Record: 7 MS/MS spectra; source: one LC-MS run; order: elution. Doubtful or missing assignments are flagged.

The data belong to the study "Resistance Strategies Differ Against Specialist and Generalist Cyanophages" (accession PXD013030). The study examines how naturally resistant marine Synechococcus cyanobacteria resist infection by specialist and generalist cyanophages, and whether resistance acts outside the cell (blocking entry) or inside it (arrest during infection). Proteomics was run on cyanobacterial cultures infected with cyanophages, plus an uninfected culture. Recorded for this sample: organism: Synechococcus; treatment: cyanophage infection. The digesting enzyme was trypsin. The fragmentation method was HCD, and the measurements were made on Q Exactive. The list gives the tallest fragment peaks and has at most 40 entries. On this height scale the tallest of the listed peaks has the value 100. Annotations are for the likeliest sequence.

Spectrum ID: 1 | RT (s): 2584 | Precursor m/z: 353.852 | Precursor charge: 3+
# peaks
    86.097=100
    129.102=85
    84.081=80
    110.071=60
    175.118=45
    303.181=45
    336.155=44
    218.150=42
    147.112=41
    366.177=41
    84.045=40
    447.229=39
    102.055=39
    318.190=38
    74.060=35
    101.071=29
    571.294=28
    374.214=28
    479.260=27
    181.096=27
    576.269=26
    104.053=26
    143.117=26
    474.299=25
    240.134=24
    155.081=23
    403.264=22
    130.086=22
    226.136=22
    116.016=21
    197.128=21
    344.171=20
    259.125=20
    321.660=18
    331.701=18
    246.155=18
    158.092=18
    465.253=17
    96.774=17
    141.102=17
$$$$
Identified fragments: y_1 +K = 147.112; y_1++ = 74.060; y_2 +A = 218.150; b_5 = 571.294; b_6++ +A = 321.660; y_1-H2O = 129.102; y_1-NH3 = 130.086; a_1 = 158.092; immonium E-H2O = 84.045; immonium K-NH3 = 84.081; immonium Q = 101.071; immonium E = 102.055
Interpretation: [Carbamidomethyl]-QAAKDAAEAK
Confidence: unlikely, 20%
Also possible: QAAK[Carbamidomethyl]DAAEAK (unlikely, 10%)
The fragments leave the site open.

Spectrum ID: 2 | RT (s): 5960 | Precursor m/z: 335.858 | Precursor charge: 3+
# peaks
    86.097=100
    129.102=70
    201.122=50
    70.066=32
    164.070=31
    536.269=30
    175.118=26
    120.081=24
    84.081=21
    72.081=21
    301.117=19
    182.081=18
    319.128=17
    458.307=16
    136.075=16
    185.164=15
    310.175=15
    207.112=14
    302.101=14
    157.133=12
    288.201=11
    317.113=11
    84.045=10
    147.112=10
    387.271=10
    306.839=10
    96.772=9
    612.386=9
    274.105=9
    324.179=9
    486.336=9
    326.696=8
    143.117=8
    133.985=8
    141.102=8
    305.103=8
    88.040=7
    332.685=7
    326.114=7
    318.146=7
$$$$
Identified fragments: nothing assigned
Interpretation: unidentified

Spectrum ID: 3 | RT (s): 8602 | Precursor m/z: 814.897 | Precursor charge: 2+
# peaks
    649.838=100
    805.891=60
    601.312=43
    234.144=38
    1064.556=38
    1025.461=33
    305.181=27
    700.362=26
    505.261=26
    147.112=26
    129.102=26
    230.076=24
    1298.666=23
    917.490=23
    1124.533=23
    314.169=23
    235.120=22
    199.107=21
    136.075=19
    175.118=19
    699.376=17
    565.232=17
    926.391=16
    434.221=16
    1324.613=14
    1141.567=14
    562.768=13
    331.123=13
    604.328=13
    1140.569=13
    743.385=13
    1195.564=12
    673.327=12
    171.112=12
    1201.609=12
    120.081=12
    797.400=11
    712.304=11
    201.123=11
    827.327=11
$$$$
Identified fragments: y_1 +K = 147.112; y_2 +S = 234.144; y_3 +A = 305.181; y_4 +E = 434.221; y_5 +A = 505.261; y_6 +V = 604.328; y_9 +DVV = 917.490; y_10 +F = 1064.556; y_11 +H = 1201.609; y_11++ = 601.312; y_12 +P = 1298.666; y_12++ = 649.838; y_13++ +T = 700.362; b_2 +[Carbamidomethyl]-GD = 230.076; b_3 +T = 331.123; b_5 +PH = 565.232; b_6 +F = 712.304; b_7 +D = 827.327; b_8 +V = 926.391; b_9 +V = 1025.461; b_10 +V = 1124.533; b_10++ = 562.768; b_11 +A = 1195.564; b_12 +E = 1324.613; y_1-H2O = 129.102; p-H2O++ = 805.891; int VA = 171.112; int TP = 199.107; int PH = 235.120; int DVV = 314.169; immonium F = 120.081
Interpretation: [Carbamidomethyl]-GDTPHFDVVVAEASK
Confidence: possible, 50%
Also possible: GD[Carbamidomethyl]TPHFDVVVAEASK (unlikely, 20%)
The fragments leave the site open.

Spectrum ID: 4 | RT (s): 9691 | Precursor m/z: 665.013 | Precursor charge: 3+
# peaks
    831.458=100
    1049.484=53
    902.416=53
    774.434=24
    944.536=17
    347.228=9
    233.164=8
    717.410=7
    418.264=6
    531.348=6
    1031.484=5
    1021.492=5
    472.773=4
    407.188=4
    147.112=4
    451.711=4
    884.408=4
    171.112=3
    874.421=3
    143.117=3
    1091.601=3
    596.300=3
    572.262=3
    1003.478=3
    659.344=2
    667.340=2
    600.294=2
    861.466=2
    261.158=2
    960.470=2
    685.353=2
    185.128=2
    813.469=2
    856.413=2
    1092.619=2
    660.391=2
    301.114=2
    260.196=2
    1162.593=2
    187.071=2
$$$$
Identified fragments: y_1 +K = 147.112; y_2 +L = 260.196; y_3 +S = 347.228; y_4 +A = 418.264; y_5 +L = 531.348; y_6 +E = 660.391; y_7 +G = 717.410; y_8 +G = 774.434; y_9 +G = 831.458; y_10 +I = 944.536; y_10++ = 472.773; y_11 +F = 1091.601; b_6 = 600.294; b_10 = 902.416; b_10++ = 451.711; b_11 +F = 1049.484; b_9-H2O++ = 407.188; b_10-H2O = 884.408; b_11-H2O = 1031.484; a_10 = 874.421; a_11 = 1021.492; int AV-CO = 143.117; int AV = 171.112; int LA = 185.128; int S[Formyl]A = 187.071; int FI-CO = 233.164; int FI = 261.158; int GGGE = 301.114
Interpretation: KAVS[Formyl]ADSSGAFIGGGELASLK
Confidence: possible, 40%
Also possible: [Formyl]-KAVSADSSGAFIGGGELASLK (unlikely, 30%); KAVSADSS[Formyl]GAFIGGGELASLK (unlikely, 10%)
The fragments leave the site open.

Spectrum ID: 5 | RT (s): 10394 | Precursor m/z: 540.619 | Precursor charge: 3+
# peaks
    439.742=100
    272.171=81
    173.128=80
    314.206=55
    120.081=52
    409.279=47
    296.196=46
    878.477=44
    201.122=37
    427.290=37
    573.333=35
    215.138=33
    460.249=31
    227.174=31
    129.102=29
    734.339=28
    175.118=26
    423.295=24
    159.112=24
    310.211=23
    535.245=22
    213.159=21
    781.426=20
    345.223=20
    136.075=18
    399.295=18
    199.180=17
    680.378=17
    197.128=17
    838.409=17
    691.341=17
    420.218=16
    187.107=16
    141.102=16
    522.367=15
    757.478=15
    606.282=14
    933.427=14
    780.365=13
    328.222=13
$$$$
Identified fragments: y_1 +R = 175.118; y_3 +GL = 345.223; y_4 +D = 460.249; y_5 +L = 573.333; b_8 = 933.427; immonium F = 120.081
Interpretation: SKPEFTENILDGLR at M+1
Confidence: probable, 90%

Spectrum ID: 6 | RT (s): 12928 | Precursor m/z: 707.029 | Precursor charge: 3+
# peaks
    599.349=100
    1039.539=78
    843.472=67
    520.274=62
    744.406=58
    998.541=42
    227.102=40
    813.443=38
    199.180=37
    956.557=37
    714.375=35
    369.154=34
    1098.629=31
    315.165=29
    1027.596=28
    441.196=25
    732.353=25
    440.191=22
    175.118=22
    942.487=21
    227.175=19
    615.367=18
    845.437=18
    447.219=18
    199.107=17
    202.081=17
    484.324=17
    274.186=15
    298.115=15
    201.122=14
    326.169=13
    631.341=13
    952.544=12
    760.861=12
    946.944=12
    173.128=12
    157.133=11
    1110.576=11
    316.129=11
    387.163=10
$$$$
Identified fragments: y_1 +R = 175.118; y_2 +V = 274.186; y_5 +PVE = 599.349; y_6 +D = 714.375; y_7 +V = 813.443; y_8 +E = 942.487; y_9 +P = 1039.539; y_9++ = 520.274; y_10 +A = 1110.576; b_2 +IL = 227.175; b_7 = 732.353; b_8 +L = 845.437; a_2 = 199.180; int PE-CO = 199.107; int PE = 227.102; int PEV = 326.169; int PEVD = 441.196
Interpretation: ILFDGADLYAPEVDPVEVR at M+1
Confidence: confident, 99%

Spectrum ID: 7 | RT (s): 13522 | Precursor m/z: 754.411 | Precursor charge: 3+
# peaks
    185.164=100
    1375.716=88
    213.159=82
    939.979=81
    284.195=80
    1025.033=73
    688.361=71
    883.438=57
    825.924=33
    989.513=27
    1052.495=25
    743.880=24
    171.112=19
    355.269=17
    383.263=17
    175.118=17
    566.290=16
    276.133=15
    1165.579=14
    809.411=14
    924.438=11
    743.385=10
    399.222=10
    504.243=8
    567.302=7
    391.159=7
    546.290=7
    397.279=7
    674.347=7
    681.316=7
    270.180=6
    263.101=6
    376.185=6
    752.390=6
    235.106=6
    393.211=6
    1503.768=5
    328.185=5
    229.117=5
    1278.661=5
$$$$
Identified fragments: nothing assigned
Interpretation: unknown